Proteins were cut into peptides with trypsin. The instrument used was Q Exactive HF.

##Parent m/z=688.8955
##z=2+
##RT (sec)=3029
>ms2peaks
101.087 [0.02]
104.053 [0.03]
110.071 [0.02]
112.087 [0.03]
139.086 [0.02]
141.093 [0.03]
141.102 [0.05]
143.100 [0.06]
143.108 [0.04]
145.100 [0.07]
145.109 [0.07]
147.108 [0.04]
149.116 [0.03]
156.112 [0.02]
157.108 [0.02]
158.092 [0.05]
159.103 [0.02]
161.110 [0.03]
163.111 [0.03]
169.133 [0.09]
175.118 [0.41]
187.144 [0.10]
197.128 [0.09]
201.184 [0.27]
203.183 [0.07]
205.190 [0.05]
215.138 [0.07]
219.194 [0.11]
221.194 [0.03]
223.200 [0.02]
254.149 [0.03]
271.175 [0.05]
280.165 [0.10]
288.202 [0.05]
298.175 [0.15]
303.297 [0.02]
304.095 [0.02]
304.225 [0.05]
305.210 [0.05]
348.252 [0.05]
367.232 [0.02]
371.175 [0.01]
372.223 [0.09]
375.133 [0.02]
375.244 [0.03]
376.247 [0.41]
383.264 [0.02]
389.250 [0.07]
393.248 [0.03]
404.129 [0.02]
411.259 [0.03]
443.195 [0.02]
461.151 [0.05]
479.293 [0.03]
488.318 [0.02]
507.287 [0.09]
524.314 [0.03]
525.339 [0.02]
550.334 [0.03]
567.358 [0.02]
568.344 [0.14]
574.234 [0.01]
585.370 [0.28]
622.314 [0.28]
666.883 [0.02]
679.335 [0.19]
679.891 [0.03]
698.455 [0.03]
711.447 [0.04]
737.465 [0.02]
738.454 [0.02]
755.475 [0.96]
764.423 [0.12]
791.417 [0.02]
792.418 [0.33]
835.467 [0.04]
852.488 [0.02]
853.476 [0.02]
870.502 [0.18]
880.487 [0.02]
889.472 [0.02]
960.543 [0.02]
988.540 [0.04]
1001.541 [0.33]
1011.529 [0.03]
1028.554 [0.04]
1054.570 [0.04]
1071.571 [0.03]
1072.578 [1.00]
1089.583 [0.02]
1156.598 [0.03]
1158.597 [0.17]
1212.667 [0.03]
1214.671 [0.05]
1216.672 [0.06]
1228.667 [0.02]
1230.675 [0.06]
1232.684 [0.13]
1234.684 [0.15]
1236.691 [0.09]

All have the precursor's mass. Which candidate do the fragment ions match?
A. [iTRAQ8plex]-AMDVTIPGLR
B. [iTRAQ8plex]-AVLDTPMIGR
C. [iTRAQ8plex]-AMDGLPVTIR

C, namely [iTRAQ8plex]-AMDGLPVTIR. A count of matched b and y ions gives 9 for A, 3 for B and 17 for C.

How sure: firm
Marked peaks:
y7: 755.475
y1: 175.118
b1: 376.247
b5: 792.418
y9: 1001.541
b3: 622.314
y5: 585.370
b4: 679.335
y8: 870.502
internal PVT: 298.175
y5-NH3: 568.344
a5: 764.423
internal PVT-H2O: 280.165
internal TI-CO: 187.144
y3-NH3: 372.223
b2: 507.287
internal PV: 197.128
internal PV-CO: 169.133
internal TI: 215.138
y3: 389.250
y2-NH3: 271.175
y1-NH3: 158.092
tag ion: 305.210
y2: 288.202
a1: 348.252
b7: 988.540
y6: 698.455
a2: 479.293
precursor-H2O 2+: 679.891
immonium R-NH3: 112.087
internal LPVT: 411.259
b8-H2O: 1071.571
immonium M: 104.053
y8-NH3: 853.476
b8: 1089.583
internal MDG: 304.095
y7-H2O: 737.465
b6: 889.472
internal GLPV: 367.232
y7-NH3: 738.454
y4: 488.318
a7: 960.543
y8-H2O: 852.488
y1-H2O: 157.108
y5-H2O: 567.358